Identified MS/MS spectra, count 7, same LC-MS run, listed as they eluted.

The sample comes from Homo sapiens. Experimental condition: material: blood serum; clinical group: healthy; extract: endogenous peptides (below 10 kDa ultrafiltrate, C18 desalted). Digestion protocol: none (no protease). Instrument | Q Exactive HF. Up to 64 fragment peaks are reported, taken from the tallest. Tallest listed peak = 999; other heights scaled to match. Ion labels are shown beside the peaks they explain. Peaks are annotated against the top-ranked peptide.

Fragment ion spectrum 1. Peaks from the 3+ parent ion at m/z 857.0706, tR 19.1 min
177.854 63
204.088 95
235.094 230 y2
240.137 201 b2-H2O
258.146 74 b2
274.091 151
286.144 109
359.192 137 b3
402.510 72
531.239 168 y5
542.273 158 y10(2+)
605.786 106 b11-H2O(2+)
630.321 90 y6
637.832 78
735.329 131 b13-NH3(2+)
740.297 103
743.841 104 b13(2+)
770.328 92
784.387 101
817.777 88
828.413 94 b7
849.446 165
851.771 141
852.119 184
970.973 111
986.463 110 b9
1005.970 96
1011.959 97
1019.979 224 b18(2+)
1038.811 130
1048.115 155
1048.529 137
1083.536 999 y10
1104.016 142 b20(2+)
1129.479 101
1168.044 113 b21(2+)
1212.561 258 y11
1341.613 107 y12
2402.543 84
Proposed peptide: EKTPKDESANQEEPEARVPAQSE
Confidence: near certain, 99%
Molecular formula: C105H169N31O44 | Matched intensity: 59% | Bonds covered: 11 of 22 | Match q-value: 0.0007

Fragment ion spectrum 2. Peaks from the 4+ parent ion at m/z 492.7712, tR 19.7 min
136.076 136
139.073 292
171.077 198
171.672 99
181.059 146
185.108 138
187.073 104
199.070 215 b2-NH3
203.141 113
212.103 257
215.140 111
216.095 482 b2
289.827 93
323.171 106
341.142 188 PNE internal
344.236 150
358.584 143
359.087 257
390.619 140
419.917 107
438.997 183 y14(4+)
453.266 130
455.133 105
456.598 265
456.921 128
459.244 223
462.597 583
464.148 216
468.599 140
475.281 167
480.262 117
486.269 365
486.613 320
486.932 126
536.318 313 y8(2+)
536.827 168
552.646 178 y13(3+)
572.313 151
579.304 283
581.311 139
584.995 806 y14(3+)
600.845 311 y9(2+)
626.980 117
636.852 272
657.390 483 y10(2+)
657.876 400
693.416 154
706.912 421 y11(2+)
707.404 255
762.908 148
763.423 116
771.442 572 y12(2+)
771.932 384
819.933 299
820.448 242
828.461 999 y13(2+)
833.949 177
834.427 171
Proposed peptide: TNPNEVLEKRNKIREQ
Confidence: very likely, 90%
Molecular formula: C82H142N28O28 | Matched intensity: 37% | Bonds covered: 7 of 15 | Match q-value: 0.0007

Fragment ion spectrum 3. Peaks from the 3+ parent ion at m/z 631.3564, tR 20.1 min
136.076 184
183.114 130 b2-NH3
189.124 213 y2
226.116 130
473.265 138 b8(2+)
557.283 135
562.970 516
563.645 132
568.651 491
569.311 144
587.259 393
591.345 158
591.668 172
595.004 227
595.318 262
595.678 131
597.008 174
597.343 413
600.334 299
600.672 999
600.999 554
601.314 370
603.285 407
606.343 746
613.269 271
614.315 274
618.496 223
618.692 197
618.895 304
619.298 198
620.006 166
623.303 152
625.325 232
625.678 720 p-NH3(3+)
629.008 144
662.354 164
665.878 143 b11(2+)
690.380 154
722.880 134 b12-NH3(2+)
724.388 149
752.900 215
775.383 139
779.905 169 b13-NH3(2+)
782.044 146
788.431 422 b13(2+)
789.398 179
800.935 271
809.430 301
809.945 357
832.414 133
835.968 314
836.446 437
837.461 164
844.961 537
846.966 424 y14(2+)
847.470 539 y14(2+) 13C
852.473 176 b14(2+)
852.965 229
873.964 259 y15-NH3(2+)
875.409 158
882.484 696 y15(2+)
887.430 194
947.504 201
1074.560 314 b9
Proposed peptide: KAFSRQNIEKKMNKLG
Confidence: very likely, 90%
Molecular formula: C82H142N26O23S | Matched intensity: 25% | Bonds covered: 7 of 15 | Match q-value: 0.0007

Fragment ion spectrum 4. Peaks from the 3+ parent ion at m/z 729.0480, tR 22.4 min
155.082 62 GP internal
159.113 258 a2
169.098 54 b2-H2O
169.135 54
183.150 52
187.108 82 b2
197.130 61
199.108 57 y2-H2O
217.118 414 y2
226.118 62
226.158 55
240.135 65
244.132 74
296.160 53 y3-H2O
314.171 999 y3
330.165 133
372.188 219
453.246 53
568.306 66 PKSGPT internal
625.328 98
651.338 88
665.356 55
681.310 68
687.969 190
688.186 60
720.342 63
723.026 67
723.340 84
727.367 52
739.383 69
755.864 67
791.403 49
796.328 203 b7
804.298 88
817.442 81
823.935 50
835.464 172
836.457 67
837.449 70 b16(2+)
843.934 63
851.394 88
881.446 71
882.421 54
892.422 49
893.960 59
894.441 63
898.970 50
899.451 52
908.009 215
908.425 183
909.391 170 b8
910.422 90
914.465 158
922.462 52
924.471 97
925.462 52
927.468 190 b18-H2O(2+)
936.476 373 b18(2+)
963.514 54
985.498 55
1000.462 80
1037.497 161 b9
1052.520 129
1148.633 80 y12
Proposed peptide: SVNQDHDLKPLGPKSGPTPPT
Confidence: very likely, 90%
Molecular formula: C95H153N27O32 | Matched intensity: 45% | Bonds covered: 7 of 20 | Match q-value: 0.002

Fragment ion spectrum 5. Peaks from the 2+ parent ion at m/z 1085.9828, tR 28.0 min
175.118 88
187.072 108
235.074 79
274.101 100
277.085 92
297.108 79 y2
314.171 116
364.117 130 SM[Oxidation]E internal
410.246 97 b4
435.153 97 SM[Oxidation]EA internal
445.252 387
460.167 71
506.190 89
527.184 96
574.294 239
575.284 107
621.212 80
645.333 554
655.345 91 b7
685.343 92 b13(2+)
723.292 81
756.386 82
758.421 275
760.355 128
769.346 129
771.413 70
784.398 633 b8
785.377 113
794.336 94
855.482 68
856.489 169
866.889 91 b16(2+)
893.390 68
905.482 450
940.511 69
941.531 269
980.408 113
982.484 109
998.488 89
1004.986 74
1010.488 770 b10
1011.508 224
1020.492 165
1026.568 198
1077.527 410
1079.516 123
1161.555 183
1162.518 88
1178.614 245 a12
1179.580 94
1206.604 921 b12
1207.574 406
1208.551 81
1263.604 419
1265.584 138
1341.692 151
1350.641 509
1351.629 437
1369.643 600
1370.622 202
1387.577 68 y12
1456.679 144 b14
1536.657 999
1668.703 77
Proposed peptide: RGPVSGTEPEPVYSM[Oxidation]EAADY
Confidence: very likely, 90%
Molecular formula: C93H139N23O35S | Matched intensity: 25% | Bonds covered: 9 of 19 | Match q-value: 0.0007

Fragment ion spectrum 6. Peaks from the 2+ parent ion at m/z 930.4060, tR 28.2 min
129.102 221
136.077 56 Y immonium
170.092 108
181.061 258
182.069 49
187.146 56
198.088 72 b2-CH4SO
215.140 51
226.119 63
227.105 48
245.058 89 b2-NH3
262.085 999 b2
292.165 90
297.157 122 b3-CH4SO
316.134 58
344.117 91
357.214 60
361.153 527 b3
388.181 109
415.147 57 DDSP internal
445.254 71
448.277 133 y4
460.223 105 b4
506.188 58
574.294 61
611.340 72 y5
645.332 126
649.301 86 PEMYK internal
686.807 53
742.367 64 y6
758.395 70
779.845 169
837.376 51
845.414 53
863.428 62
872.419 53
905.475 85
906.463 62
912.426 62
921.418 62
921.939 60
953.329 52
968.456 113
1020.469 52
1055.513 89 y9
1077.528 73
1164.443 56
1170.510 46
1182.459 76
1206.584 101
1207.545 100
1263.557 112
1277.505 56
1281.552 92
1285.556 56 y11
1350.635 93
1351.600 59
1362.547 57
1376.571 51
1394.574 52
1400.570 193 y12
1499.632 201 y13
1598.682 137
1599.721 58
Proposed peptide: NM[Oxidation]VVDDDSPEMYKTIS
Confidence: near certain, 99%
Molecular formula: C77H122N18O31S2 | Matched intensity: 43% | Bonds covered: 8 of 15 | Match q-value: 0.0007

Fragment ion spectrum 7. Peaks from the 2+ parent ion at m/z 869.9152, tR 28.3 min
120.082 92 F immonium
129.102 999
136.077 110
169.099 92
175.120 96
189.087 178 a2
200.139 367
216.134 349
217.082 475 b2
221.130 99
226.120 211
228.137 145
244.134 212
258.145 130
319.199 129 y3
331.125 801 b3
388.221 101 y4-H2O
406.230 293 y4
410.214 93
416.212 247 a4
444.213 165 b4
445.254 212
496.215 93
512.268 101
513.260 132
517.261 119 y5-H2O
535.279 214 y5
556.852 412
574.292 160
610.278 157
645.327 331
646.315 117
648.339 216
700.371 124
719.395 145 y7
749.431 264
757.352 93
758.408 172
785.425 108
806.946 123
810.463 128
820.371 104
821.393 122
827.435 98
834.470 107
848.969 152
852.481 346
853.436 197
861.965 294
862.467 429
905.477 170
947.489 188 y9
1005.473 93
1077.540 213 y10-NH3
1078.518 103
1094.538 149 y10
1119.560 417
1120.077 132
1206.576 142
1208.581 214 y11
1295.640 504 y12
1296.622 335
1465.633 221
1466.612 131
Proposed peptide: SENISNFNNALESKTA
Confidence: near certain, 99%
Molecular formula: C72H115N21O29 | Matched intensity: 31% | Bonds covered: 10 of 15 | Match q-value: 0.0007